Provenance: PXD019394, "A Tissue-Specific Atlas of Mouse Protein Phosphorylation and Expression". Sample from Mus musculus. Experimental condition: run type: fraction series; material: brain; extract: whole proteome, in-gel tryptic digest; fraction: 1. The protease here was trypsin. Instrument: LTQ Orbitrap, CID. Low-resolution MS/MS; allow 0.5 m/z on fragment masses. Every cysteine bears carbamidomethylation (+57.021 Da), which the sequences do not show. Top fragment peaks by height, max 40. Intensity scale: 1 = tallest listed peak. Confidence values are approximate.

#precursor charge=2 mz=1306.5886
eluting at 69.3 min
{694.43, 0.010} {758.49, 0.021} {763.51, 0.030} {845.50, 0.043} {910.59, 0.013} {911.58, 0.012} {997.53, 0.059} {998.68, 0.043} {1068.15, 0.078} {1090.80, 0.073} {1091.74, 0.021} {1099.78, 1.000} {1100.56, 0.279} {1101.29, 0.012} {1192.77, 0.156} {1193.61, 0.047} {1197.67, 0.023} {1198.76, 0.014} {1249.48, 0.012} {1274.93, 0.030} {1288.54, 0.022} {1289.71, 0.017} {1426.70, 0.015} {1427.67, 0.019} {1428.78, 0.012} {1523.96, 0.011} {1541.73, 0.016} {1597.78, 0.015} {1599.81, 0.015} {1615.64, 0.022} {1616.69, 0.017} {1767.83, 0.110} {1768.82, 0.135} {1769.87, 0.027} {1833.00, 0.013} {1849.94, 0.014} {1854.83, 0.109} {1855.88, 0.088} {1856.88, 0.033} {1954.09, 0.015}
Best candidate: DLWPM[+15.9949]VSPEDTQSLSFSEESPSK
Est. probability: 0.99
Mods: oxidation on M5
Matched intensity: 72%
Bonds covered: 8 of 22
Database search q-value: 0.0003
Observed mass: 2611.163 Da
Residues the ladder does not order: D1-L2, P4-V6, P8-Q12, S13-L14, S17-K23
Ions assigned:
- 758.49: b6
- 763.51: y7
- 845.50: b7
- 910.59: y8
- 997.53: y9
- 998.68: y9 13C
- 1090.80: y20-H2O^2+
- 1099.78: y20^2+
- 1192.77: y21^2+
- 1197.67: y11
- 1198.76: y11 13C
- 1597.78: b14-H2O
- 1767.83: y16
- 1768.82: y16 13C
- 1849.94: b16
- 1854.83: y17
- 1855.88: y17 13C